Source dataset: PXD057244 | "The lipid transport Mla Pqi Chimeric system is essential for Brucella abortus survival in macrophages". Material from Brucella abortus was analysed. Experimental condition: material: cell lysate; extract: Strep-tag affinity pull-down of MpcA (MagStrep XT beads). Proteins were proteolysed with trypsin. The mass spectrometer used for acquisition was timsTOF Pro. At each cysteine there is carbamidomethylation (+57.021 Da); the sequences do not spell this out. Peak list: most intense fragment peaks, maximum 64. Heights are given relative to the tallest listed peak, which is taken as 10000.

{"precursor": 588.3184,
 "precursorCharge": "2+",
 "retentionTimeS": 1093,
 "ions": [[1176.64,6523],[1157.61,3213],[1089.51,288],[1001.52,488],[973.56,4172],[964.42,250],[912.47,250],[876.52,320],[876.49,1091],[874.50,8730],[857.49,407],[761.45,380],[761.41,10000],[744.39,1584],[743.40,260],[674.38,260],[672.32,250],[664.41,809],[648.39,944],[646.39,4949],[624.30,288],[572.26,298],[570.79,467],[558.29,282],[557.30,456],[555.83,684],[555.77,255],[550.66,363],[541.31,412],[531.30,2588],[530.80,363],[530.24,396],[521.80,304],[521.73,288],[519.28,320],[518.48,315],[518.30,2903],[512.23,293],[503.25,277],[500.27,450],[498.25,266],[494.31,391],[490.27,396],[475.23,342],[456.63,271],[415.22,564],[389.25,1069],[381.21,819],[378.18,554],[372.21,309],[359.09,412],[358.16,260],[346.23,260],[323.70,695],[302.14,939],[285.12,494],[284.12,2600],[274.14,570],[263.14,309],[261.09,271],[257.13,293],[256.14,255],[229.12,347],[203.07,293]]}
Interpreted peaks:
y3 +TIR 389.25
y4 +E 518.30
y5 +K 646.39
y5^2+ 323.70
y6 +D 761.41
y6^2+ 381.21
y7 +I 874.50
y8 +V 973.56
y9^2+ +S 530.80
b3 +N(deam)SV 302.14
b4 +I 415.22
b5 +D 530.24
b9 1001.52
y6-H2O 743.40
y6-NH3 744.39
y6-H2O^2+ 372.21
y7-NH3 857.49
y9-H2O^2+ 521.80
b3-H2O 284.12
b5-H2O 512.23
a3 274.14
int(ID) 229.12
Matches:
1. N(deam)SVIDKETIR (95%)
Elemental formula: C49H86N14O19; Monoisotopic mass: 1174.6194 Da; Explained intensity: 61%; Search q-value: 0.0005; From protein: Biotin carboxyl carrier protein of acetyl-CoA carboxylase (accB, Q57DK2); Position in protein: 5-14; Species: Brucella abortus; Precursor neutral mass: 1174.622 Da